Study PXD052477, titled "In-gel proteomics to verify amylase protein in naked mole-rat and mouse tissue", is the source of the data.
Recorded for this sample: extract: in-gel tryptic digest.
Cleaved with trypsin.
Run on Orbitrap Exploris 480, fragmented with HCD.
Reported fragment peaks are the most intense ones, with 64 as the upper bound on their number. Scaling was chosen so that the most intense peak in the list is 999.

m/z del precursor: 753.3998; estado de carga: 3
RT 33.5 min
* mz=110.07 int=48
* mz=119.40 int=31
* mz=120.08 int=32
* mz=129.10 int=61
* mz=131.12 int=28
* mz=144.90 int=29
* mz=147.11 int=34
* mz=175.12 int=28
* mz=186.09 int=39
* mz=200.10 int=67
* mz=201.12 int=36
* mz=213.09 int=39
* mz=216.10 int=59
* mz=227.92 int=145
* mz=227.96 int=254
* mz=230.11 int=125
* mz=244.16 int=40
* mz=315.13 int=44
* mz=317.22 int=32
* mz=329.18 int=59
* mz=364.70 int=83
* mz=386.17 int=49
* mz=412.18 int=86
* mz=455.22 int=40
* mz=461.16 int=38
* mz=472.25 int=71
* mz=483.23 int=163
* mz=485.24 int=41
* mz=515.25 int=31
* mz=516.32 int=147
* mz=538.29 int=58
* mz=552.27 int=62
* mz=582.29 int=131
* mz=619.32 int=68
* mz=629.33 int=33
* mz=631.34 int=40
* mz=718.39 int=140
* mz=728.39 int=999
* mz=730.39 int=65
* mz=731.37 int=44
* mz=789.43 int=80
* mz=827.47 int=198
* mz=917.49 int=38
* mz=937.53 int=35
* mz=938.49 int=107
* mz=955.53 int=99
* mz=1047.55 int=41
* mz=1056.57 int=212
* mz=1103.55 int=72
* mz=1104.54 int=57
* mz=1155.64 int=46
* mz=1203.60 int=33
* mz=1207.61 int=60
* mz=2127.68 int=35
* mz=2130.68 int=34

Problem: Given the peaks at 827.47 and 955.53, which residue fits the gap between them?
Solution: Subtraction gives 128.06, which matches the residue mass of glutamine (Q) (128.06).

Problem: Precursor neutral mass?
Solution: With 1.00728 as the proton mass, (m/z − 1.00728) × 3 = 2257.178 Da.

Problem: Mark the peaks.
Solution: 147.11 [y1] | 317.22 [y3] | 516.32 [y5] | 631.34 [y6] | 728.39 [y7] | 364.70 [y7++] | 827.47 [y8] | 955.53 [y9] | 1056.57 [y10] | 1155.64 [y11] | 216.10 [b2] | 472.25 [b4] | 619.32 [b5] | 718.39 [b6] | 789.43 [b7] | 917.49 [b8] | 1103.55 [b10] | 552.27 [b10++] | 129.10 [y1-H2O] | 938.49 [y9-NH3] | 455.22 [b4-NH3] | 1047.55 [b20-H2O++] | 186.09 [int QG] | 200.10 [int AQ] | 201.12 [int VT] | 213.09 [int PD] | 230.11 [int TQ] | 315.13 [int QGE] | 329.18 [int VTQ] | 386.17 [int AQGE] | 412.18 [int PDAQ] | 582.29 [int PDAQAV] | 120.08 [F immonium]

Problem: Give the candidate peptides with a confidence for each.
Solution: SQKQFVAQGEVTQVPDAQAVK
Certainty: near certain

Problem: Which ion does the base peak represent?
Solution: m/z 728.39 corresponds to y7, i.e. the last 7 residues (PDAQAVK), charge 1+.

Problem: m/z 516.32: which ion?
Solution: m/z 516.32 represents y5, namely the last 5 residues (AQAVK), charge 1+.

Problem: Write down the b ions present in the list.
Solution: b2, b4, b5, b6, b7, b8 and b10.